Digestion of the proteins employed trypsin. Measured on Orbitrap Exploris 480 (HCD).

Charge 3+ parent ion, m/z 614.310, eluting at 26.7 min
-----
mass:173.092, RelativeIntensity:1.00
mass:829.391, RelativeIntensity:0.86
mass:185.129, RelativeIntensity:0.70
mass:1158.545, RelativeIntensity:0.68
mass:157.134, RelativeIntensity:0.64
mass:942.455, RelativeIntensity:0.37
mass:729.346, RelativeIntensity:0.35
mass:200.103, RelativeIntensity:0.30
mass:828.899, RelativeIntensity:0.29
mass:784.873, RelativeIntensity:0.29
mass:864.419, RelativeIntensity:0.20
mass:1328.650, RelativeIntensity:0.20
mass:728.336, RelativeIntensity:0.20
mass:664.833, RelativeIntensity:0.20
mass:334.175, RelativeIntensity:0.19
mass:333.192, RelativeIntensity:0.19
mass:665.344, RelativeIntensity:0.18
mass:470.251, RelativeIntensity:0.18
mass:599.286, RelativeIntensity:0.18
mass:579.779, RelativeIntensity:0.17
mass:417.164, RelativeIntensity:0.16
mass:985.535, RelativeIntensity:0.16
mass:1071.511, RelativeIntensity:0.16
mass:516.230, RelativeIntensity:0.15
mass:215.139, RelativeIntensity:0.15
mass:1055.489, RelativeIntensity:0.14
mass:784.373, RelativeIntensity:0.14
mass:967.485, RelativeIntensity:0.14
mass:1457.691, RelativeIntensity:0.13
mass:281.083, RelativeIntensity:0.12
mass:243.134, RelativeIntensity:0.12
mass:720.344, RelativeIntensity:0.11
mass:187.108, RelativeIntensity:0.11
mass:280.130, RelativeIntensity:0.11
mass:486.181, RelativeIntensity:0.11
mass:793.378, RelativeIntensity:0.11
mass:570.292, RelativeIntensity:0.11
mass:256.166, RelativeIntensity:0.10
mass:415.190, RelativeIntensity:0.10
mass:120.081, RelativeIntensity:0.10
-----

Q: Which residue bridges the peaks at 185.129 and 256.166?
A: The gap equals 71.037 and corresponds to alanine (A), which has a residue mass of 71.037.

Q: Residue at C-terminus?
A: Lysine, i.e. K.

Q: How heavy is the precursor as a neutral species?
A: Take the m/z, subtract 1.00728, multiply what remains by 3, and you get 1839.908 Da.

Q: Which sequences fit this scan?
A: LAAQEGISELTEEHWK [near certain, 99%]

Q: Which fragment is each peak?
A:
- 333.192: y2
- 470.251: y3
- 728.336: y5
- 829.391: y6
- 1071.511: y8
- 1158.545: y9
- 579.779: y9++
- 1328.650: y11
- 664.833: y11++
- 1457.691: y12
- 729.346: y12++
- 793.378: y13++
- 828.899: y14++
- 864.419: y15++
- 185.129: b2
- 256.166: b3
- 570.292: b6
- 720.344: y12-H2O++
- 784.373: y13-H2O++
- 784.873: y13-NH3++
- 157.134: a2
- 200.103: AQ internal
- 215.139: LT internal
- 243.134: EL internal